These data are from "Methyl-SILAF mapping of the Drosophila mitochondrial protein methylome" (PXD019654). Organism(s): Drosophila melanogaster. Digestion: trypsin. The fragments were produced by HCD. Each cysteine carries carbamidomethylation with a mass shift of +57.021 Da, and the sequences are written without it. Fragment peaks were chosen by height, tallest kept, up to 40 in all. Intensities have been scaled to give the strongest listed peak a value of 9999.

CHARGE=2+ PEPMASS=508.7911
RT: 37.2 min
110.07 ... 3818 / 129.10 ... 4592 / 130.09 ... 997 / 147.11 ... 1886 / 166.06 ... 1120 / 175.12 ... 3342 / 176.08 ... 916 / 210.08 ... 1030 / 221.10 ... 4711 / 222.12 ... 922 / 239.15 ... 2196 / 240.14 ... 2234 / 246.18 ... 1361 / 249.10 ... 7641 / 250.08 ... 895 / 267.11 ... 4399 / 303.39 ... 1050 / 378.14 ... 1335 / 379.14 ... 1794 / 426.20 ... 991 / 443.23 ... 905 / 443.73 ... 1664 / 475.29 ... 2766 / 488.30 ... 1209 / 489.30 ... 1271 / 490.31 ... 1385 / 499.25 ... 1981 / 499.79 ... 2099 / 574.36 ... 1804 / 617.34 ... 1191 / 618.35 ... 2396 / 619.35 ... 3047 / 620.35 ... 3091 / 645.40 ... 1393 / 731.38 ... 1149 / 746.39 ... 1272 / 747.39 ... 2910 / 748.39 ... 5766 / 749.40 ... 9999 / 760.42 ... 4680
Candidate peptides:
- QKDAVTQVK [almost certain]
Modifications: none; Formula: C43H77N13O15; Precursor mass error: +1.4 ppm; Bonds covered: 6 of 8; Measured neutral mass: 1015.568 Da; Residues whose order the peaks leave open: Q1-K2, T6-Q7
Peaks accounted for: 129.10 -> y1-H2O, 130.09 -> y1-NH3, 147.11 -> y1, 239.15 -> b2-H2O, 240.14 -> b2-NH3, 246.18 -> y2, 426.20 -> b4-NH3, 443.23 -> b4, 475.29 -> y4, 499.79 -> precursor-H2O(2+), 574.36 -> y5, 645.40 -> y6, 760.42 -> y7